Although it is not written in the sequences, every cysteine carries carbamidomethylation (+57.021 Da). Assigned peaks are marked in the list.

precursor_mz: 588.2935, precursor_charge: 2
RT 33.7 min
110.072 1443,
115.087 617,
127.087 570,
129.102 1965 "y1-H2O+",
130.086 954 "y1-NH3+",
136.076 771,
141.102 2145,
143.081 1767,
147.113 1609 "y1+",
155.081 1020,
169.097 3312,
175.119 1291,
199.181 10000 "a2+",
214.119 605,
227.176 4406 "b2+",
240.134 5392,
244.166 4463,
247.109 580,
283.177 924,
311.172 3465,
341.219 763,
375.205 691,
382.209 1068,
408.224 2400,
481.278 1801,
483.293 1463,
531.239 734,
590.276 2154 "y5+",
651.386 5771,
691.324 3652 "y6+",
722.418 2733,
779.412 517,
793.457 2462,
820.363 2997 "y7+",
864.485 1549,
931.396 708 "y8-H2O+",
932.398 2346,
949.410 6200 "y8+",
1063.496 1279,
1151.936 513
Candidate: LLEETGEQEK
Match confidence: 99%
Mods: none
Calculated mass: 1174.5717 Da
Protein match: Choline/carnitine acyltransferase domain-containing protein (Dmel\CG5265, Q9VEM4)
Position in protein: 98-107
Stretches of unproven order: G6-E9
Looks chimeric with: AAAPAAAPAPAAPK (2+, m/z 587.83): b2+ 143.08, b3+ 214.12, y2+ 244.17, b4+ 311.17, b5+ 382.21, y5+ 483.29, y7+ 651.39, y8+ 722.42, y9+ 793.46

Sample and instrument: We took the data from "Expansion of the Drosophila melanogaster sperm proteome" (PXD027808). Species: Drosophila melanogaster. Experimental condition: strain: w1118; material: sperm from seminal vesicles; time: 7 days old; medium: cornmeal medium. Protein cleavage by trypsin. Run on Q Exactive.